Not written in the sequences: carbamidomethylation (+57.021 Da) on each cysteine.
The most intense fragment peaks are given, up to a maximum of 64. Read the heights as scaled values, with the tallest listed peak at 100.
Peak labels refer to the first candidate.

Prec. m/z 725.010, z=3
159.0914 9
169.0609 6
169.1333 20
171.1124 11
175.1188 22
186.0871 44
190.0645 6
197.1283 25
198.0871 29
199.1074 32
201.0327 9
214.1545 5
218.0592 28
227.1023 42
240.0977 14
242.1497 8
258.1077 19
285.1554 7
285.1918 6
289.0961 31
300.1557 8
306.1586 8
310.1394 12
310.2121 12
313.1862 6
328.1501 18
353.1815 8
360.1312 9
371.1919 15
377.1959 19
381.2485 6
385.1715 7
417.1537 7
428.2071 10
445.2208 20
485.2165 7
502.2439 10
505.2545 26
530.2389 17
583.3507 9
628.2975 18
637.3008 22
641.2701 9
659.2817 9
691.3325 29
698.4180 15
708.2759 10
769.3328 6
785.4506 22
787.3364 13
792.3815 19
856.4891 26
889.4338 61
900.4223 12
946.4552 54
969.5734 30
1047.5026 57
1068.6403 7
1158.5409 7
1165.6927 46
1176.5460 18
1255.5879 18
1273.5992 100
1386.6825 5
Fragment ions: y1 at 175.12, y2 at 306.16, y3 at 377.20, y4 at 505.25, y5 at 691.33, y6 at 792.38, y7 at 889.43, y7²⁺ at 445.22, y8 at 946.46, y9 at 1047.50, y10 at 1176.55, y11 at 1273.60, y11²⁺ at 637.30, y12 at 1386.68, b2 at 218.06, b3 at 289.10, b4 at 360.13, b5 at 417.15, b6 at 530.24, b7 at 659.28, b8 at 787.34, b9 at 900.42, y10-H2O at 1158.54, y11-H2O at 1255.59, y11-H2O²⁺ at 628.30, b7-H2O at 641.27, b8-H2O at 769.33, a2 at 190.06, a6 at 502.24, GL internal at 171.11, PT internal at 199.11, QL-CO internal at 214.15, PE internal at 227.10, EQ-H2O internal at 240.10, QL internal at 242.15, EQ internal at 258.11, GLE internal at 300.16, PET-H2O internal at 310.14, AAGL internal at 313.19, PET internal at 328.15, LEQ-H2O internal at 353.18, LEQ internal at 371.19, PETG internal at 385.17, Imm-W at 159.09
First choice: GCAAGLEQLPETGPTWQAMR [almost certain]
PTMs: only the fixed ones
Monoisotopic mass: 2172.0092 Da
Cleavages seen: 18 of 19
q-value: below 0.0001
Precursor neutral mass: 2172.008 Da
Stretches of unproven order: G1-C2

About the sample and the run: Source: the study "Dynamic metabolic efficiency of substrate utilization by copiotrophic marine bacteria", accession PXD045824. The study covers Alteromonas macleodii and Ruegeria pomeroyi DSS-3. Sample details: strain: DSS-3; material: cells; medium: acetate. Digestion: trypsin. MS/MS acquired on Orbitrap Fusion.